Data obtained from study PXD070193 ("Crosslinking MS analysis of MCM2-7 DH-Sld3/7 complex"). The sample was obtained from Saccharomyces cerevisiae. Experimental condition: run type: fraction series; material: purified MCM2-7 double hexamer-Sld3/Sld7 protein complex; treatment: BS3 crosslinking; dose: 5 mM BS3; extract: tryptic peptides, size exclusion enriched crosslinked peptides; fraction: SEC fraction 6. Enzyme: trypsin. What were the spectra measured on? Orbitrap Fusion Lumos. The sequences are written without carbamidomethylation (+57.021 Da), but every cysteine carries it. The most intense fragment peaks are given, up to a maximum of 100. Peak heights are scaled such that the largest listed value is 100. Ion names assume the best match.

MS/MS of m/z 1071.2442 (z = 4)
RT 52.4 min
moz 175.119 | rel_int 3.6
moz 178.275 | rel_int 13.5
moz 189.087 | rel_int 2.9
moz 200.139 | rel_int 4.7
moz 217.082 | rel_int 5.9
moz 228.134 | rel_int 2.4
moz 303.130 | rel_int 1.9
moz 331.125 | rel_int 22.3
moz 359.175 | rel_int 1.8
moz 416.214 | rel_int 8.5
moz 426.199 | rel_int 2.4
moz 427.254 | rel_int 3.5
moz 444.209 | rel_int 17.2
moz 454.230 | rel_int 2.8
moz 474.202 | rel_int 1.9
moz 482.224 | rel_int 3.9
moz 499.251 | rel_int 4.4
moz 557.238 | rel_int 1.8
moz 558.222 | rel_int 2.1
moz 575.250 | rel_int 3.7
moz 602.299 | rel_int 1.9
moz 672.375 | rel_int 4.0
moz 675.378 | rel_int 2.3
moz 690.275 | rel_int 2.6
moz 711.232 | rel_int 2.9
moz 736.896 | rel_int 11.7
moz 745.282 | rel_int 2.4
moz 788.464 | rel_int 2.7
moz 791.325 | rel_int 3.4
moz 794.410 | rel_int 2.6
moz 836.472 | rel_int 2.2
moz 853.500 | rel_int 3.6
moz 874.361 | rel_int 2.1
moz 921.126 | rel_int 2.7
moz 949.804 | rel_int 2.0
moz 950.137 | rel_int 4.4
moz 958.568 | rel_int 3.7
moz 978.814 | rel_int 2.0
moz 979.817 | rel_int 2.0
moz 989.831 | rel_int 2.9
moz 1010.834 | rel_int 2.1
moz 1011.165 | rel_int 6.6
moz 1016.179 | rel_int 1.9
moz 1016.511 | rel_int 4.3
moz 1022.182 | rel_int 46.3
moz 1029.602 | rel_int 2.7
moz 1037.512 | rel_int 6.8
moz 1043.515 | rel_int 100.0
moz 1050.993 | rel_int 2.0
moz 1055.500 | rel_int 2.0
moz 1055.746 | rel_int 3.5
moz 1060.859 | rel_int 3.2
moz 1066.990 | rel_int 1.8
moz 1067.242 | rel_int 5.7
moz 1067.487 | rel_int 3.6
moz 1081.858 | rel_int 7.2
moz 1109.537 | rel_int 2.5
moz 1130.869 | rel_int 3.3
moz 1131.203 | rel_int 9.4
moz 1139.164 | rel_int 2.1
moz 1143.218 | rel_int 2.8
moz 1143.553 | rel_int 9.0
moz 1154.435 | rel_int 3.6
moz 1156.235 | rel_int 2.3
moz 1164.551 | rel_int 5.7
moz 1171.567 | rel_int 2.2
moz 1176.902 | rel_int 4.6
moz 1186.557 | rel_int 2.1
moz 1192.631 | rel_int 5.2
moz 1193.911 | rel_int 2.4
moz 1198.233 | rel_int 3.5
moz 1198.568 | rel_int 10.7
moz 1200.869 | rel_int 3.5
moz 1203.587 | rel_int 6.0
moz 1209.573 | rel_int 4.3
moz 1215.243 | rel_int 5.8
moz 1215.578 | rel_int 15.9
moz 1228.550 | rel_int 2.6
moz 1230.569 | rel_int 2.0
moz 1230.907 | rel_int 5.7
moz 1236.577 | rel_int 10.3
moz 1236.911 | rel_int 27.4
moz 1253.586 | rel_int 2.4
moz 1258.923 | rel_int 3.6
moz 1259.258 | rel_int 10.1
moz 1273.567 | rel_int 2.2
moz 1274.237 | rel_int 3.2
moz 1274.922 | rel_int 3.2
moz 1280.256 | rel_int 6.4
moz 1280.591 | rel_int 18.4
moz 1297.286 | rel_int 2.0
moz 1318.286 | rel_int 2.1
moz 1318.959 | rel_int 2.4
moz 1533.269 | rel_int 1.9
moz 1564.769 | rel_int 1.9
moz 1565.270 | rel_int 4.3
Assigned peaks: 1043.52: y27+++ | 1236.91: y32+++ iso1 | 331.13: b3+ | 1280.59: y33+++ iso1 | 444.21: b4+ | 736.90: y12++ | 1198.57: y31+++ iso1 | 1236.58: y32+++ | 1131.20: y29+++ iso1 | 416.21: a4+ | 1081.86: y28+++ | 1011.17: y26+++ | 1280.26: y33+++ | 217.08: b2+ | 1164.55: y30+++ | 1067.24: prec-NH3++++ iso1 | 1192.63: y20++ | 200.14: NL-CO internal | 950.14: y24+++ iso1 | 1565.27: y27++ iso1 | 672.38: y11++ | 575.25: b5+ | 853.50: y7+ | 175.12: y1+ | 1067.49: prec-NH3++++ iso2 | 1154.44: b10+ | 1198.23: y31+++ | 427.25: y7++ | 791.33: b7+ | 1130.87: y29+++ | 189.09: a2+ | 690.28: b6+ | 794.41: y13++ | 228.13: NL internal | 426.20: b4-H2O+ | 836.47: y7-NH3+ | 558.22: b5-NH3+ | 874.36: b8-H2O+ | 949.80: y24+++ | 978.81: y25+++ | 1564.77: y27++ | 474.20: NLMD internal | 303.13: a3+ | 1066.99: prec-NH3++++ | 557.24: b5-H2O+ | 359.18: NLM internal
Candidates:
1) SENLMDTTM[Oxidation]DPPSSM[Oxidation]NDALREVVEDETELFPPNLTRR (prob. 0.99)
Mods: oxidation on M9 and oxidation on M15; Formula: C177H285N49O68S3; Precursor error: -0.8 ppm; Intensity explained: 61%; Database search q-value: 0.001; Protein match: DNA replication licensing factor MCM7 (MCM7, P38132); Location: 163-199; Taxon: Saccharomyces cerevisiae; Residues the ladder does not order: S1-E2, S14-D17, A18-E24, T27-F30, P31-R36